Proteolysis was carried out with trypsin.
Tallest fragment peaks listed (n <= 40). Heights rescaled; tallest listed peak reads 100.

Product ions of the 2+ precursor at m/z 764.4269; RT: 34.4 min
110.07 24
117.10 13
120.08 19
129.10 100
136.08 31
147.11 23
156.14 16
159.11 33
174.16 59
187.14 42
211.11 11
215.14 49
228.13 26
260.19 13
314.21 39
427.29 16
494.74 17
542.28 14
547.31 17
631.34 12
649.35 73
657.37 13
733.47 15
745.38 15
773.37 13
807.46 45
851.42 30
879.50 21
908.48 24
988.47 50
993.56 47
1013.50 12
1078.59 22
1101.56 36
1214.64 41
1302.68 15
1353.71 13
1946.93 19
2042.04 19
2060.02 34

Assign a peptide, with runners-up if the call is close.
  TLVILHSDPEYLK, probability 99%

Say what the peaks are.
{"Imm-H": 110.07, "y(1)-H2O": 129.10, "Imm-Y": 136.08, "y(1)": 147.11, "b(2)": 215.14, "y(2)": 260.19, "b(3)": 314.21, "b(4)": 427.29, "y(8)^2": 494.74, "y(5)-H2O": 631.34, "y(5)": 649.35, "y(11)^2": 657.37, "y(7)": 851.42, "b(8)": 879.50, "y(8)": 988.47, "y(9)": 1101.56, "y(10)": 1214.64}

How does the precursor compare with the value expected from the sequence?
The mass error is +3.1 ppm, as the calculated m/z is 764.4245.

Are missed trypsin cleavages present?
No, none.

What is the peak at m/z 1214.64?
m/z 1214.64 represents y(10), namely the last 10 residues (ILHSDPEYLK), charge 1+.